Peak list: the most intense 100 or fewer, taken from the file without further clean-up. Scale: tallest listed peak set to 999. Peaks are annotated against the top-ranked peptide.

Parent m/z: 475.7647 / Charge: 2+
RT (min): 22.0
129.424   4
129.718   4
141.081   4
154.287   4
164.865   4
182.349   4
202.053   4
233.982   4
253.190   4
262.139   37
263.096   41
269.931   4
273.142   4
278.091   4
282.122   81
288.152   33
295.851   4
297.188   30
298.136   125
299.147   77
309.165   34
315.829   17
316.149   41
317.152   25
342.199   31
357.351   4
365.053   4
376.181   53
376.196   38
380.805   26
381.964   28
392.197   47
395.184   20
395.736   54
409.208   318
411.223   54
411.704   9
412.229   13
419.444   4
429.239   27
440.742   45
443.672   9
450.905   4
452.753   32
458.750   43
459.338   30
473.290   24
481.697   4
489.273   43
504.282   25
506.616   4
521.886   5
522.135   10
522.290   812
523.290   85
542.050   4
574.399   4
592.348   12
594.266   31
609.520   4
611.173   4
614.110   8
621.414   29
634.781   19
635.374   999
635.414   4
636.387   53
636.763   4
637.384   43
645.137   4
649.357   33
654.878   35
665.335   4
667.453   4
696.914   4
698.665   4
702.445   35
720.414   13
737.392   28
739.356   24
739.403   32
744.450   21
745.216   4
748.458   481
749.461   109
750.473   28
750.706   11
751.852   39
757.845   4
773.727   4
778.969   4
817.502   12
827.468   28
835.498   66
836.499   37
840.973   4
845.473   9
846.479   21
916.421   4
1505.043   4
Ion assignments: y2 +DK 262.139; y3 +F 409.208; y4 +I 522.290; y5 +I 635.374; y6 +L 748.458; y7 +S 835.498; b3 +DSL 316.149; y4-18 504.282; b3-18 298.136; b4-18 411.223; a3 288.152; internal-IIFD 489.273; b4-18 iso1 412.229; y4 iso1 523.290; y6 iso1 749.461; y7 iso1 836.499
ID: DSLIIFDK, probability 0.99
Modifications: none; Chemical formula: C44H71N9O14; Calculated mass: 949.5120 Da; Error: +2.9 ppm; Intensity explained: 68%; Bonds covered: 6 of 7; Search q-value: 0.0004; Order taken from the database: D7-K8

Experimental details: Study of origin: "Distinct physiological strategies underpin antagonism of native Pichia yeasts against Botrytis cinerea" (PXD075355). Species listed for the study: Pichia kudriavzevii and Pichia kluyveri. Conditions of this sample: material: cells from culture; treatment: mono-culture. Protease for the digest: trypsin. Instrument for these spectra: timsTOF Pro.